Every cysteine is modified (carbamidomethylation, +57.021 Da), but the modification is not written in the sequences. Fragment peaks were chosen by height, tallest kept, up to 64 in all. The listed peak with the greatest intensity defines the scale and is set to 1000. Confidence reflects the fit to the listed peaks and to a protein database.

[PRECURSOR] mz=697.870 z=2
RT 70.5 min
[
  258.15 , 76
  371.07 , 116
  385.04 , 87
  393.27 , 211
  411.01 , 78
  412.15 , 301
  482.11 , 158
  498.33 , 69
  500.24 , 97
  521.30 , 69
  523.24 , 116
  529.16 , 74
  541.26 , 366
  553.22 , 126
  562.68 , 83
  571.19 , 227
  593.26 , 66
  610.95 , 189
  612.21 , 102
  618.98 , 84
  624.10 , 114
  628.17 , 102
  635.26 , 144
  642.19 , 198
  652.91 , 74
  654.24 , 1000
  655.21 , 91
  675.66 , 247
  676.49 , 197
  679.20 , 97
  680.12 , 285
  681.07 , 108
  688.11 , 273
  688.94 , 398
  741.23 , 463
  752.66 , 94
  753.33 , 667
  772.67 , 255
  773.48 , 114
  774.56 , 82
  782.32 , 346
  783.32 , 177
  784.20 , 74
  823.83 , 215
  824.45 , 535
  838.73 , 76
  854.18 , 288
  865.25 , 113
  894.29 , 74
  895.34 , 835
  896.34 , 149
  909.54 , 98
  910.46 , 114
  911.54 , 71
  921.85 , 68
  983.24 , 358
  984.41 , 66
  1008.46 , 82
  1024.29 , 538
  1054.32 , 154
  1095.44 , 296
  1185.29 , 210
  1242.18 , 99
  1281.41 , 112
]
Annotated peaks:
412.15  y_4
541.26  y_5
654.24  y_6
753.33  y_7
824.45  y_8
895.34  y_9
1024.29  y_10
1095.44  y_11
1281.41  y_13
371.07  b_4
500.24  b_5
571.19  b_6
642.19  b_7
741.23  b_8
983.24  b_10
1054.32  b_11
523.24  y_5-H2O
482.11  b_5-H2O
553.22  b_6-H2O
624.10  b_7-H2O
688.94  parent-H2O++
655.21  y_6 isotope
896.34  y_9 isotope
984.41  b_10 isotope
Peptide: IGEAEAAVIEAMGK(+6) (0.99)
Formula: C53[13C]6H101N15O21S
Theoretical neutral mass: 1393.7218 Da
Share of listed intensity explained: 58%
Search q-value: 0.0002
Source protein: Flotillin-2 (Flot2, Q60634)
Residues: 322-335
Species: Mus musculus
Observed mass: 1393.725 Da
Order taken from the database: G2-E3, M12-K14

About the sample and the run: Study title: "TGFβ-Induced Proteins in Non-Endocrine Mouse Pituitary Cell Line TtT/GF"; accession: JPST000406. Source species: Mus musculus. Conditions of this sample: strain: TtT/GF; material: cultured cells; silac mix: vehicle (light) and TGFβ (heavy); fraction: fraction 2. Proteins were proteolysed with trypsin. Instrument = LTQ Orbitrap. Fragments were measured at unit resolution, so match them within 0.5 m/z.